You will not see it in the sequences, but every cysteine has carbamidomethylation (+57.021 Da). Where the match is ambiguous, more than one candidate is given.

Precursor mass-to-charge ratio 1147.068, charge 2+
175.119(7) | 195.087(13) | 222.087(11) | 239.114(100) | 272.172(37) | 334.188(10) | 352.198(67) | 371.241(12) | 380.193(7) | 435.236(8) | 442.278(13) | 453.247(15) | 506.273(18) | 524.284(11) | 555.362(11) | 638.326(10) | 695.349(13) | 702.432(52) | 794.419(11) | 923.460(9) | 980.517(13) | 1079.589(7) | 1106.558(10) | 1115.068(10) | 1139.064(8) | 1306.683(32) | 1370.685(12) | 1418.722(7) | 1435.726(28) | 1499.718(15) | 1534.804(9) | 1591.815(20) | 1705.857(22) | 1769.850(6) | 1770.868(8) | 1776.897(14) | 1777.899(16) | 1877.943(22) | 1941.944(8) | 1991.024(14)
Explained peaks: y1 +R at 175.12, y2 +P at 272.17, y3 +V at 371.24, y4 +A at 442.28, y5 +L at 555.36, y6 +F at 702.43, y8 +YD at 980.52, y9 +V at 1079.59, y12 +GSM[+15.9949] at 1370.69, y13 +E at 1499.72, y16 +NGV at 1769.85, y18 +TA at 1941.94, b2 +TH at 239.11, b3 +L at 352.20, b4 +T at 453.25, b5 +A at 524.28, b6 +N at 638.33, b7 +G at 695.35, b8 +V at 794.42, b9 +E at 923.46, y12-CH4SO at 1306.68, y13-CH4SO at 1435.73, y15-CH4SO at 1591.82, y16-CH4SO at 1705.86, y17-CH4SO at 1776.90, y18-CH4SO at 1877.94, y19-CH4SO at 1991.02, b3-H2O at 334.19, b4-H2O at 435.24, b5-H2O at 506.27, precursor-CH4SO++ at 1115.07, y17-CH4SO isotope at 1777.90
Candidate sequences:
1. THLTANGVEGSM[+15.9949]VYDFLAVPR (99%)
PTMs: oxidation on M12; Monoisotopic mass: 2292.1209 Da; Matched intensity: 90%; Backbone bonds with an ion: 16 of 20; Observed mass: 2292.121 Da; Order not fixed by the main ion series: T1-H2, G10-M12, Y14-D15

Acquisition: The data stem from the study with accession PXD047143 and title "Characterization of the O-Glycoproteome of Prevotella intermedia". Origin (species): Prevotella intermedia ATCC 25611 = DSM 20706. Experimental condition: strain: ATCC 25611. Digestion of the proteins employed trypsin. The measurements were made on Orbitrap Fusion Lumos.